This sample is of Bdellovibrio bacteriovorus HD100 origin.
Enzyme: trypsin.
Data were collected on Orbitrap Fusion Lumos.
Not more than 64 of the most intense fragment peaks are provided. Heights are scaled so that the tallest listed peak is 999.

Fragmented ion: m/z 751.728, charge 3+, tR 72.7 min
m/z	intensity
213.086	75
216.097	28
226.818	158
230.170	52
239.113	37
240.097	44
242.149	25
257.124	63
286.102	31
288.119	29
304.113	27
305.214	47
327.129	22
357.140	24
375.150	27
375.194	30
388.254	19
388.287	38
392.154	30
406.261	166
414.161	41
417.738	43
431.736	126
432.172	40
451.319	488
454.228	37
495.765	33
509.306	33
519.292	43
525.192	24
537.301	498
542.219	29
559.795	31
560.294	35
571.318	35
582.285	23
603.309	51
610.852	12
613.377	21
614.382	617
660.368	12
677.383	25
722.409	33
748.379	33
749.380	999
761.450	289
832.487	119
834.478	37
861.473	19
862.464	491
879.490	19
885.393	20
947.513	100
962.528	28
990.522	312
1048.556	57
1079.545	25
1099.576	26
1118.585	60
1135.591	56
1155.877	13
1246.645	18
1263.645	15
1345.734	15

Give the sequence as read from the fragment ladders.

The 3+ precursor ion, m/z 751.728, has neutral mass 2252.162 Da.

y ladder from the C-terminus, baseline water + proton = 19.018:
y1 451.319: +432.301 = K(+304.21)
y2 614.382: +163.063 = Y
y3 761.450: +147.068 = F
y4 832.487: +71.037 = A
y5 947.513: +115.026 = D
y6 1048.556: +101.043 = T
y7 1135.591: +87.035 = S
y8 1263.645: +128.054 = Q
Intact peptide (MH+) less the final y ion: 989.52 = residues left unassigned

For the b series, read from the N-terminus and start from a proton (1.007):
b1 406.261: +405.254 = T with the terminal +304.21
b2 537.301: +131.040 = M
b4 749.380: +212.079 = a gap, perhaps D + P
b5 862.464: +113.084 = L/I
b6 990.522: +128.058 = Q
b7 1118.585: +128.063 = Q

Together the steps give [+304.2071]-TM[gap 212.079]LQQSTDAFYK[+304.2071], with each open stretch written as its mass. Any L could be I.

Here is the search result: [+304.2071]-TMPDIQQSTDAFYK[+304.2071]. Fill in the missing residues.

- PD: calculated 212.080, observed 212.079
Its calculated mass is 2252.164 Da, and the precursor gives 2252.162.

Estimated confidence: high, 99%
Identified fragments: int. PD (213.086), int. QS (216.097), int. IQ (242.149), int. QQ (257.124), int. STD-H2O (286.102), int. TDA (288.119), int. STD (304.113), intact tag (305.214), int. STDA (375.150), b1 (406.261), int. QSTD (432.172), y1 (451.319), int. PDIQ (454.228), a2 (509.306), b2-H2O (519.292), b2 (537.301), int. PDIQQ (582.285), y2 (614.382), b4 (749.380), y3 (761.450), y4 (832.487), b5 (862.464), y5 (947.513), a6 (962.528), b6 (990.522), y6 (1048.556), b7 (1118.585), y7 (1135.591), y8 (1263.645)